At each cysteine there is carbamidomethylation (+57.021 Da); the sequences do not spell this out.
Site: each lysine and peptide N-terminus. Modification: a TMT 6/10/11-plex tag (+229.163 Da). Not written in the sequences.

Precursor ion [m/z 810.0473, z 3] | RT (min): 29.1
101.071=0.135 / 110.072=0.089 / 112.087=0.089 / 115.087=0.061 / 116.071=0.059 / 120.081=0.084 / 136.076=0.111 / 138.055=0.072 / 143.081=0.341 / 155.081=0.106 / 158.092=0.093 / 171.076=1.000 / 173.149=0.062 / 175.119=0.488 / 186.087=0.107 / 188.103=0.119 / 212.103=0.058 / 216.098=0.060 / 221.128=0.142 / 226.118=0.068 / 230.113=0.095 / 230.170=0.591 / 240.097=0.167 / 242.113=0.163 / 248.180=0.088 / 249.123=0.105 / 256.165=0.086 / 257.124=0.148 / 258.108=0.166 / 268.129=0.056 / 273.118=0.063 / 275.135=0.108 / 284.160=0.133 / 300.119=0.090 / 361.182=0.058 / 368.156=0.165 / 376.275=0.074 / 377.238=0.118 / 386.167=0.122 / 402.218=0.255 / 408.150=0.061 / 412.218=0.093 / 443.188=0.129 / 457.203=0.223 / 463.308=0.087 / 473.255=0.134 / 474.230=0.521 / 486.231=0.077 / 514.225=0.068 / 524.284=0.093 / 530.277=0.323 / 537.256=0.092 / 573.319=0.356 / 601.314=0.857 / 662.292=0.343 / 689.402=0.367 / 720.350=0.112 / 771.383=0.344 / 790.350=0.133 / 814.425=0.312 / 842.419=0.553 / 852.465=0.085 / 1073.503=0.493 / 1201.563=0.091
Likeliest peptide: GDAGAP(ox)GAP(ox)GSQGAP(ox)GLQGMP(ox)GER, 75%
Peak assignments:
101.071=0.135 "immonium Q" / 110.072=0.089 "?" / 112.087=0.089 "immonium R-NH3" / 115.087=0.061 "?" / 116.071=0.059 "?" / 120.081=0.084 "?" / 136.076=0.111 "?" / 138.055=0.072 "?" / 143.081=0.341 "int(P(ox)G-CO)" / 155.081=0.106 "?" / 158.092=0.093 "y1-NH3" / 171.076=1.000 "int(P(ox)G)" / 173.149=0.062 "?" / 175.119=0.488 "y1" / 186.087=0.107 "int(QG)" / 188.103=0.119 "int(SQ-CO)" / 212.103=0.058 "?" / 216.098=0.060 "int(SQ)" / 221.128=0.142 "?" / 226.118=0.068 "?" / 230.113=0.095 "?" / 230.170=0.591 "tag ion" / 240.097=0.167 "int(P(ox)GS-H2O)" / 242.113=0.163 "int(GAP(ox))" / 248.180=0.088 "?" / 249.123=0.105 "?" / 256.165=0.086 "?" / 257.124=0.148 "int(QGA)" / 258.108=0.166 "int(P(ox)GS)" / 268.129=0.056 "?" / 273.118=0.063 "int(GSQ)" / 275.135=0.108 "?" / 284.160=0.133 "int(P(ox)GL)" / 300.119=0.090 "int(P(ox)GE)" / 361.182=0.058 "y3" / 368.156=0.165 "?" / 376.275=0.074 "?" / 377.238=0.118 "?" / 386.167=0.122 "int(P(ox)GSQ)" / 402.218=0.255 "b2" / 408.150=0.061 "?" / 412.218=0.093 "int(P(ox)GLQ)" / 443.188=0.129 "int(P(ox)GSQG)" / 457.203=0.223 "y4-NH3" / 463.308=0.087 "?" / 473.255=0.134 "b3" / 474.230=0.521 "y4" / 486.231=0.077 "?" / 514.225=0.068 "int(P(ox)GSQGA)" / 524.284=0.093 "?" / 530.277=0.323 "b4" / 537.256=0.092 "y10^2+" / 573.319=0.356 "a5" / 601.314=0.857 "b5" / 662.292=0.343 "y6" / 689.402=0.367 "?" / 720.350=0.112 "?" / 771.383=0.344 "b7" / 790.350=0.133 "y7" / 814.425=0.312 "a8" / 842.419=0.553 "b8" / 852.465=0.085 "?" / 1073.503=0.493 "y10" / 1201.563=0.091 "y12"

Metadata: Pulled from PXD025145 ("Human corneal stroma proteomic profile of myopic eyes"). Organism(s): Homo sapiens. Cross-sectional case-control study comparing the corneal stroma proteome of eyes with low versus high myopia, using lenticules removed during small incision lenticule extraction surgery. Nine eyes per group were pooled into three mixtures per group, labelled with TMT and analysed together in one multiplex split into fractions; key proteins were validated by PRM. Recorded for this sample: run type: fraction series; material: corneal stroma tissue (surgical lenticule); clinical group: myopia; tmt channels: low myopia (3 pools) and high myopia (3 pools); fraction: fraction 2. The digestion used trypsin. Instrument = Q Exactive; fragmentation = HCD.